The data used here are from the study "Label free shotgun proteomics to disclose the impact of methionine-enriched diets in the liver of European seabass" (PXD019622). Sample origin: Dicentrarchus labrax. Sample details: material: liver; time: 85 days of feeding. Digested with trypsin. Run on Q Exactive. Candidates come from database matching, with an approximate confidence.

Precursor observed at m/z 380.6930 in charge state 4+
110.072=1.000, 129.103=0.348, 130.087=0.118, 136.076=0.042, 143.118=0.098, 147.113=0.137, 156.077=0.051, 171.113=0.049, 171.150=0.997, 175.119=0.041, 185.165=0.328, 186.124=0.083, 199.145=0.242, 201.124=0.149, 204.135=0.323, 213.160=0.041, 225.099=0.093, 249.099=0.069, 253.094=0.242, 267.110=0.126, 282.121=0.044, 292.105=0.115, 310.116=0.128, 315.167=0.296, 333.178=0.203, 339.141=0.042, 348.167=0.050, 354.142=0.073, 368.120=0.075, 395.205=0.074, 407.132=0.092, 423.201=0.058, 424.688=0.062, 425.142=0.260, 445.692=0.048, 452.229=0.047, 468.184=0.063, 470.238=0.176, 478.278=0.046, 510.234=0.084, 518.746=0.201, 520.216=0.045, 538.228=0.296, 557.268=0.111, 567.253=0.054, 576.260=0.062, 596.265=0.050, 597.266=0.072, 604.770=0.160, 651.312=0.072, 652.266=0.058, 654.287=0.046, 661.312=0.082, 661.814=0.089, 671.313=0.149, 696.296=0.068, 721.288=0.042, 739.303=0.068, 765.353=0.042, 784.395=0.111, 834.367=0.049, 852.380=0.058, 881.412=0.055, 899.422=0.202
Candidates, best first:
- VVLGDHDINSHEGK (near certain)
Molecular formula: C64H102N20O23
Calculated monoisotopic mass: 1518.7427 Da
Precursor mass error: +0.1 ppm
Intensity explained: 80%
Cleavages seen: 12 of 13
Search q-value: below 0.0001
Species: Dicentrarchus labrax
Measured neutral mass: 1518.743 Da
Stretches of unproven order: none
Peak labels: 110.072 = H immonium; 171.150 = a2; 129.103 = y1-H2O; 185.165 = VL-CO internal; 204.135 = y2; 315.167 = y3-H2O; 425.142 = GDHD internal; 199.145 = b2; 253.094 = DH internal; 333.178 = y3; 899.422 = y8; 518.746 = y9^2; 470.238 = y4; 604.770 = y11^2; 671.313 = y6; 147.113 = y1; 310.116 = GDH internal; 267.110 = HE internal; 130.087 = y1-NH3; 557.268 = y5; 784.395 = y7; 143.118 = LG-CO internal; 225.099 = SH internal; 661.814 = y12^2+i; 510.234 = y9-NH3^2; 186.124 = y2-H2O; 661.312 = y12^2; 368.120 = DHD internal; 354.142 = SHE internal; 249.099 = HE-H2O internal; 468.184 = NSHE internal; 576.260 = y10^2; 423.201 = LGDH internal; 881.412 = y8-H2O; 567.253 = y10-H2O^2; 171.113 = LG internal; 452.229 = y4-H2O; 654.287 = y6-NH3; 339.141 = NSH internal; 213.160 = VL internal